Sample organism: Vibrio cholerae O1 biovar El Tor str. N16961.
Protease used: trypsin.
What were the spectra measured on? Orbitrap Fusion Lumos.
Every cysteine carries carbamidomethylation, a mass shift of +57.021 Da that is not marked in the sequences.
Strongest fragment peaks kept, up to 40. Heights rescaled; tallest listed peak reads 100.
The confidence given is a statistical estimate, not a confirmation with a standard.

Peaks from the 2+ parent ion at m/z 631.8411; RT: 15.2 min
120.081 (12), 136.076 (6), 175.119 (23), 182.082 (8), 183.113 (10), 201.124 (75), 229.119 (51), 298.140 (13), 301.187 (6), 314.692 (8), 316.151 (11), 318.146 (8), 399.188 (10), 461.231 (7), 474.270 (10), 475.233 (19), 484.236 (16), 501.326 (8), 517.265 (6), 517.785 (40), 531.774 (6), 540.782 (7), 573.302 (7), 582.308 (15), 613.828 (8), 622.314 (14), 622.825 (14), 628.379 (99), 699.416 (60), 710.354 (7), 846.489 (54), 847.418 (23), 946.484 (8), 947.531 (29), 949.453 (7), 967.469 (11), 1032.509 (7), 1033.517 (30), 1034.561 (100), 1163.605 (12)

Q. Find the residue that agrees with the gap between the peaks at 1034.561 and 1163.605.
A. The gap amounts to 129.044; the matching residue is glutamate (E) at residue mass 129.043.

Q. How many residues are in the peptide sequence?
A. Peptide length = 11 residues.

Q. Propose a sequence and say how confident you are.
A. VESTFAPIKDR
ID confidence: very strong

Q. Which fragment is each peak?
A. y1 (175.119) | y5 (628.379) | y5^2 (314.692) | y6 (699.416) | y7 (846.489) | y8 (947.531) | y8^2 (474.270) | y9 (1034.561) | y9^2 (517.785) | y10 (1163.605) | y10^2 (582.308) | b2 (229.119) | b3 (316.151) | y10-H2O^2 (573.302) | b3-H2O (298.140) | b4-H2O (399.188) | a2 (201.124) | imm F (120.081)